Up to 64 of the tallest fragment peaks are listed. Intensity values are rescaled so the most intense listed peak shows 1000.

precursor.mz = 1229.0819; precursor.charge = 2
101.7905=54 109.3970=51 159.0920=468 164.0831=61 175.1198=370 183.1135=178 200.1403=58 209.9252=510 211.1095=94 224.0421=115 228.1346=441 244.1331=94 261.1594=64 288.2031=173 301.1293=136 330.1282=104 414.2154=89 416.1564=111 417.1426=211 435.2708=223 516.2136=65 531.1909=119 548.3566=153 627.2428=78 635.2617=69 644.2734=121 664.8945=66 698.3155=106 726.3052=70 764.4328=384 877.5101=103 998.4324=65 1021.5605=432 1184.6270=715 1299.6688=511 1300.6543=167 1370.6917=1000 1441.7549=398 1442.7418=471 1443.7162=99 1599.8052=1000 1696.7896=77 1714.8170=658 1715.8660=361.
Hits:
1. LNWDDVDGTAADYGSLSELFIR (very high, 99%)
Modified residues: none
Theoretical neutral mass: 2456.1496 Da
Bonds covered: 16 of 21
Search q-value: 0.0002
Taxon: Bacillus subtilis
Residues whose order the peaks leave open: L1-N2, G8-T9, G14-S15, S17-E18
Peaks accounted for: 159.0920 [W immonium], 175.1198 [y(1)], 200.1403 [a(2)], 211.1095 [b(2)-17], 228.1346 [b(2)], 261.1594 [internal LF], 288.2031 [y(2)], 301.1293 [internal NW], 330.1282 [internal DDV], 414.2154 [b(3)], 416.1564 [internal NWD], 417.1426 [internal WDD], 435.2708 [y(3)], 516.2136 [internal WDDV], 548.3566 [y(4)], 627.2428 [b(5)-17], 644.2734 [b(5)], 726.3052 [b(6)-17], 764.4328 [y(6)], 877.5101 [y(7)], 998.4324 [b(9)-18], 1021.5605 [y(9)], 1184.6270 [y(10)], 1299.6688 [y(11)], 1370.6917 [y(12)], 1441.7549 [y(13)], 1599.8052 [y(15)], 1696.7896 [y(16)-18], 1714.8170 [y(16)]

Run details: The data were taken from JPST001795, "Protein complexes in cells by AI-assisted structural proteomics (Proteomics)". Taxon: Bacillus subtilis subsp. subtilis str. 168. Conditions of this sample: strain: 168. The sample was digested using trypsin. MS used: Q Exactive.